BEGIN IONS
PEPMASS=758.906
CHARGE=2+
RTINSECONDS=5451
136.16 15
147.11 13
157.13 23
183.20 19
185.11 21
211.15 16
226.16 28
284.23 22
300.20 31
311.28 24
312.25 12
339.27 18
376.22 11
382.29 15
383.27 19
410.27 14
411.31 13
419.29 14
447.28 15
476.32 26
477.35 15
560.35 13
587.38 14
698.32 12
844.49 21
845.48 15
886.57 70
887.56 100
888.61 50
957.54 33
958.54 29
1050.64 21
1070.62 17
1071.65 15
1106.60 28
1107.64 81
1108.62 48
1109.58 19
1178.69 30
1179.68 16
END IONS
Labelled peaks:
147.11  y1
157.13  a2
185.11  b2
284.23  y2
300.20  b3
383.27  y3
419.29  a4
447.28  b4
560.35  b5
587.38  y5
698.32  y6-NH3
844.49  y7
957.54  y8
1070.62  y9
1106.60  a10
Call: ALDFLLEQGFVHK
Reliability: probable
Modifications: none
Formula: C72H109N17O19
Share of listed intensity explained: 29%
Backbone bonds with an ion: 9 of 12
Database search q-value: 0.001
Order taken from the database: A1-L2, E7-Q8, G9-F10

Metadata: The protein sample was treated with trypsin for digestion. Data were collected with HCD fragmentation on Orbitrap Fusion. Low-resolution MS/MS; allow 0.5 m/z on fragment masses.